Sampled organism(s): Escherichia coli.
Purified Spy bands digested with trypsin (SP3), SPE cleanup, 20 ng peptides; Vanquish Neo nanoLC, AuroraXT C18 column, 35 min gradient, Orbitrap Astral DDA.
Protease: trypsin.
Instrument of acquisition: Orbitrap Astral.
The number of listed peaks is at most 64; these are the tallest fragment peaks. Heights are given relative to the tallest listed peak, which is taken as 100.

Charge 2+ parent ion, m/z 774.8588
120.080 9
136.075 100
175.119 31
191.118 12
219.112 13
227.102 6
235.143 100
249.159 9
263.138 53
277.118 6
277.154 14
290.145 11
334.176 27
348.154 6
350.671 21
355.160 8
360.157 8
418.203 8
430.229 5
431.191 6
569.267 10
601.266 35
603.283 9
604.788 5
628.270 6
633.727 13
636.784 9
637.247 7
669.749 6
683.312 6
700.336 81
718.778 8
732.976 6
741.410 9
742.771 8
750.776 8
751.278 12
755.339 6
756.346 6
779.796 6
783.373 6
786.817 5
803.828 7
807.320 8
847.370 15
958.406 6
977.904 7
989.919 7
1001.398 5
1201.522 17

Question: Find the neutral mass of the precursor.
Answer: That works out to 1547.703 Da: (m/z − 1.00728) × 2.

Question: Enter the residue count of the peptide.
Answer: Residue count: 13.

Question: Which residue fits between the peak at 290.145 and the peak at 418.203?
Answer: The step is 128.058; glutamine (Q) has residue mass 128.059 and matches it.

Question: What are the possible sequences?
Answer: IYAPEQM(+15.99)PGQQDR, very strong, 99%

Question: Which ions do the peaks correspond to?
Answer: Imm-Y = 136.075, y6 = 700.336, y10++ = 601.266, y1 = 175.119, y6++ = 350.671, y10 = 1201.522, y7 = 847.370, b2 = 277.154, y2 = 290.145, y10-CH4SO++ = 569.267, y11++ = 636.784, y5 = 603.283, a2 = 249.159, y3 = 418.203, internal PEQ = 355.160, y11-NH3++ = 628.270, y7-CH4SO = 783.373, internal PE = 227.102, y8-NH3 = 958.406, y6-NH3 = 683.312, y11-CH4SO++ = 604.788

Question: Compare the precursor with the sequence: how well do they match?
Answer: Calc. m/z 774.8592, error -0.5 ppm.

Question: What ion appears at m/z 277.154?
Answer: It is b2 at m/z 277.154: the first 2 residues (IY), charge 1+.